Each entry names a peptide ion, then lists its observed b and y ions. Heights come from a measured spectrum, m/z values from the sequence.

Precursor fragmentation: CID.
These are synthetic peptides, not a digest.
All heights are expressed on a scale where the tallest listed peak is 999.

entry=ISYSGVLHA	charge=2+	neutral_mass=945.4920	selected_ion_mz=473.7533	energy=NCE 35
       m/z    rel_int      label
================================
   201.123        324         b2
   220.137          1     y4(2+)
   227.114         39         y2
   292.164          1     y6(2+)
   340.198         81         y3
   373.695        221     y7(2+)
   417.211         10     y8(2+)
   429.229         83     b8(2+)
   439.266         52         y4
   451.219        123         b4
   496.288        319         y5
   508.240         12         b5
   583.320        378         y6
   607.309         26         b6
   720.393         22         b7
   746.383        999         y7
   833.415        262         y8
   857.452          2         b8
//

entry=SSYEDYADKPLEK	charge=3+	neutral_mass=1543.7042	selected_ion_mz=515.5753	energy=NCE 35
       m/z    rel_int      label
================================
   147.113          6         y1
   175.071         41         b2
   243.650          1     y4(2+)
   276.155          1         y2
   307.697          4     y5(2+)
   338.135          4         b3
   365.211          2     y6(2+)
   400.729          6     y7(2+)
   467.177          5         b4
   482.261         62     y8(2+)
   486.292         25         y4
   530.217          2     b9(2+)
   539.774         32     y9(2+)
   578.743          1    b10(2+)
   582.204         11         b5
   604.296        146    y10(2+)
   614.387          9         y5
   685.827        999    y11(2+)
   699.807          2    b12(2+)
   729.343         74    y12(2+)
   729.414         74         y6
   745.268          1         b6
   800.451          1         y7
   816.305          4         b7
   931.332          2         b8
   963.515          1         y8
  1078.542          1         y9
//

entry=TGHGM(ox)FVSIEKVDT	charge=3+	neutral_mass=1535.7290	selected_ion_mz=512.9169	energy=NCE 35
       m/z    rel_int      label
================================
   148.571          1     b3(2+)
   159.076          1         b2
   231.632          1     y4(2+)
   235.092         24         y2
   250.600          1     b5(2+)
   296.135          9         b3
   296.153          9     y5(2+)
   324.134         43     b6(2+)
   334.161          4         y3
   352.695        100     y6(2+)
   353.157        100         b4
   373.668        999     b7(2+)
   396.211        154     y7(2+)
   417.184        206     b8(2+)
   445.745         34     y8(2+)
   462.256         69         y4
   473.726        128     b9(2+)
   500.192         36         b5
   538.247         56    b10(2+)
   591.298        401         y5
   602.295         25    b11(2+)
   621.308          3    y11(2+)
   647.261        112         b6
   651.829        115    b12(2+)
   689.837          3    y12(2+)
   704.383        159         y6
   709.343        414    b13(2+)
   718.348          7    y13(2+)
   746.329        185         b7
   791.415        840         y7
   833.361         60         b8
   890.483          5         y8
   946.445          7         b9
  1037.551          1         y9
  1075.488          4        b10
  1203.583          1        b11
//